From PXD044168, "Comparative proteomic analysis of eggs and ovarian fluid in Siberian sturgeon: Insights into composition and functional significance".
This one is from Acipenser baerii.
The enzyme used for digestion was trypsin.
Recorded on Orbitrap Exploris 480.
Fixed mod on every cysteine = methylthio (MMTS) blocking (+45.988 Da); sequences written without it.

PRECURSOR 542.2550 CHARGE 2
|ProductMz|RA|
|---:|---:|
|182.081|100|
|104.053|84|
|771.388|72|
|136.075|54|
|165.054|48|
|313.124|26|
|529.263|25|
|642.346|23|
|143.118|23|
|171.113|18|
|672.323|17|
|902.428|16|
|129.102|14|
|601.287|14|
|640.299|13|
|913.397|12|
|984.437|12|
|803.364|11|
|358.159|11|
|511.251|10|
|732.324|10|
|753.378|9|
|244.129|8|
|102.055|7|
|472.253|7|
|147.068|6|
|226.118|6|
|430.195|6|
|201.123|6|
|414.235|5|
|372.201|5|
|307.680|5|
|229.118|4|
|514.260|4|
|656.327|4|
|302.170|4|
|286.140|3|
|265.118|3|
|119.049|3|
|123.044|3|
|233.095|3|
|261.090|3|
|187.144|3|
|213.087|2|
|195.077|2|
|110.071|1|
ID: VADKDIEMY
Match confidence: 99%
Mods: none
Share of listed intensity explained: 75%
Bonds covered: 8 of 8
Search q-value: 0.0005
Protein match: Guanylate cyclase (EOD39_8564, A0A662YZ26)
Observed mass: 1082.495 Da
Specificity: one end was not made by the enzyme
Stretches of unproven order: none
Ions assigned: 182.081 (y(1)) | 313.124 (y(2)) | 913.397 (y(7)) | 984.437 (y(8)) | 171.113 (b(2)) | 286.140 (b(3)) | 414.235 (b(4)) | 529.263 (b(5)) | 642.346 (b(6)) | 771.388 (b(7)) | 902.428 (b(8)) | 511.251 (b(5)-H2O) | 753.378 (b(7)-H2O) | 143.118 (a(2)) | 201.123 (internal DI-CO) | 229.118 (internal DI) | 233.095 (internal EM-CO) | 244.129 (internal DK) | 261.090 (internal EM) | 358.159 (internal DIE) | 430.195 (internal ADKD) | 102.055 (imm(E)) | 104.053 (imm(M)) | 136.075 (imm(Y))